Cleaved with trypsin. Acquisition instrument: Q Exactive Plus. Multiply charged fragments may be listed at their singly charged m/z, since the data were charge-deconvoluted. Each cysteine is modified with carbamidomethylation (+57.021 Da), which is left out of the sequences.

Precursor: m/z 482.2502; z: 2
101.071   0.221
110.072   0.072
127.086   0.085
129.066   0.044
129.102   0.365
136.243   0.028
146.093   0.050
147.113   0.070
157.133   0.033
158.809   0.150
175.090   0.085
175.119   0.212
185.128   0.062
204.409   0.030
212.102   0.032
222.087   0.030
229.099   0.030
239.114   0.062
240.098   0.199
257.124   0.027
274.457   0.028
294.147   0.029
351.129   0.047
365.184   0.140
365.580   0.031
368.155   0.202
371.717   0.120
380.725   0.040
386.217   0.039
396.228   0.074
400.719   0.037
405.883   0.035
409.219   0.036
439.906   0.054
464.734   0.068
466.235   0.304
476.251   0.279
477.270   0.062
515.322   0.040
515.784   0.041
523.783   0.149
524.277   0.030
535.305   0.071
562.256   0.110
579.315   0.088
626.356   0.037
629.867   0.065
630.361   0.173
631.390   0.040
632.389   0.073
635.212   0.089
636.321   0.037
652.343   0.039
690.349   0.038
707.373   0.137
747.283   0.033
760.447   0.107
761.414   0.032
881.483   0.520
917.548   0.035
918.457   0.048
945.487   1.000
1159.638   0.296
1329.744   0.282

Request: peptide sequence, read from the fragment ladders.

The precursor ion at m/z 482.2502 carries charge 2+, so its neutral mass is 962.486 Da.

y series, read from the C-terminus, beginning at water plus a proton (19.018):
y1 147.113: +128.095 = K
y2 294.147: +147.034 = M(+15.99)
y3 365.184: +71.037 = A
y4 466.235: +101.051 = T
y5 579.315: +113.080 = L/I
y6 707.373: +128.058 = Q
Subtracting the last y ion from MH+: 256.12 = perhaps Q + Q

The steps fix <gap 256.12>QLTAM(ox)K, where a mass stands for residues that they leave open. I and L are not distinguished.

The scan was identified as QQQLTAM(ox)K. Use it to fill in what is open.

- QQ: calculated 256.117, observed 256.12
Peptide mass: 962.486 Da (calculated).

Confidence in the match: 0.99
Peaks accounted for: a1 = 101.071, y1-H2O = 129.102, y1 = 147.113, b2-H2O = 239.114, b2-NH3 = 240.098, b2 = 257.124, y2 = 294.147, y3 = 365.184, b3-NH3 = 368.155, y7-H2O(2+) = 409.219, y4 = 466.235, y5 = 579.315, b6-H2O = 652.343, y6-NH3 = 690.349, y6 = 707.373